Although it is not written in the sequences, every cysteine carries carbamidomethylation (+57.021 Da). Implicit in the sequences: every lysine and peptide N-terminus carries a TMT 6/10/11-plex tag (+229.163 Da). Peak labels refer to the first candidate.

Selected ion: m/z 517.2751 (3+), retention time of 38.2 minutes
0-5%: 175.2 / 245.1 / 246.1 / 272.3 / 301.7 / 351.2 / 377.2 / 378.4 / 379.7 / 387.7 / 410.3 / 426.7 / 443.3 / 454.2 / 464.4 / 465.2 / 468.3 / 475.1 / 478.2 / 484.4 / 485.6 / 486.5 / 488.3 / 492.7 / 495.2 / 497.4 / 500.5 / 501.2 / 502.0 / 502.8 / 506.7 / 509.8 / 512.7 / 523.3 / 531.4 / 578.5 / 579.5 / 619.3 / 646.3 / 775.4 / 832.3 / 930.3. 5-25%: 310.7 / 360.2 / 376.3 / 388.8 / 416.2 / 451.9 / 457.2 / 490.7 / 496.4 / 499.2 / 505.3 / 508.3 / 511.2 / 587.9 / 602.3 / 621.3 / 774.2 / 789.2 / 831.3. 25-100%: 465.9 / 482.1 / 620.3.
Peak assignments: y1 +K 376.3 | y2 +E 505.3 | y3 +D 620.3 | y5++ +GV 388.8 | b5 774.2 | b6 +G 831.3 | b6++ 416.2 | b7 +V 930.3 | b7++ 465.9 | b8++ +D 523.3 | b9++ +E 587.9 | y3-H2O 602.3 | precursor-H2O+++ 511.2 | y1 13C 377.2 | y3 13C 621.3 | b5 13C 775.4 | b6 13C 832.3
Sequence: TAEDQGVDEK (firm, 99%)
Mods: only the fixed ones
Chemical formula: C59[13C]8H110N14[15N]2O25
Mass error: -0.2 ppm
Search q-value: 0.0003
From protein: Guanine nucleotide-binding protein G(olf) subunit alpha (Gnal, Q8CGK7)

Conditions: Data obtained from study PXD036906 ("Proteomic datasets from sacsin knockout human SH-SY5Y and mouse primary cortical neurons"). Sample origin: Mus musculus. For digestion, trypsin was used. How were the ions fragmented? By CID. Fragment tolerance: 0.5 m/z.